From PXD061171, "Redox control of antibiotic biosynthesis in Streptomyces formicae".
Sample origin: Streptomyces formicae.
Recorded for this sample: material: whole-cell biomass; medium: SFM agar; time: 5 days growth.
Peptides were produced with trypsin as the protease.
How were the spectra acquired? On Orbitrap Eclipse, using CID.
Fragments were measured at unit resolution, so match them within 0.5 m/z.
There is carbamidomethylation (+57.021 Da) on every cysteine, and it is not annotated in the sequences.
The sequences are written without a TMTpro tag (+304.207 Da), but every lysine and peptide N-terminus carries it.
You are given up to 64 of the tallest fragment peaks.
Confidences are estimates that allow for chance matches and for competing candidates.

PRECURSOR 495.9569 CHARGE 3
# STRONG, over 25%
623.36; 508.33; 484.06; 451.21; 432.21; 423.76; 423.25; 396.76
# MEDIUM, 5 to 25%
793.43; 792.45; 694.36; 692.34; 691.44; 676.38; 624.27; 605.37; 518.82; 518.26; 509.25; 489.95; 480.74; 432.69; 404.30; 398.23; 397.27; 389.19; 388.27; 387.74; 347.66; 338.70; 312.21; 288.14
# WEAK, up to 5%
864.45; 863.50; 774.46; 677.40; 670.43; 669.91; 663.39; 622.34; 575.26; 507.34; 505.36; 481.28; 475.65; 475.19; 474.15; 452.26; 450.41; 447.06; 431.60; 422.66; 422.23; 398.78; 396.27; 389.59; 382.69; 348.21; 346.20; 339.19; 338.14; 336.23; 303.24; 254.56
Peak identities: b5-H2O 2+ 423.25, y3 623.36, y2 508.33, b4 2+ 396.76, b5 2+ 432.21, y1 451.21, b3 691.44, y4-H2O 2+ 338.70, b6-H2O 2+ 480.74, b7 2+ 518.26, b4 792.45, y4 2+ 347.66, y3-H2O 605.37, y4-H2O 676.38, y3 13C 624.27, y2 13C 509.25, b3 13C 692.34, b1 404.30, b4-H2O 2+ 387.74, y3 2+ 312.21, y4 694.36, b4 13C 793.43, b2 505.36, b5 863.50, a3 663.39, b4-H2O 774.46, y4-H2O 13C 677.40, y1 13C 452.26, b5 13C 864.45
Peptide: VTWTADGK
Est. probability: 99%
Modifications: only the fixed ones; Molecular formula: C55[13C]14H110N12[15N]4O19; Explained intensity: 71%; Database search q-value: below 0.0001; Measured neutral mass: 1484.849 Da; Order not fixed by the main ion series: none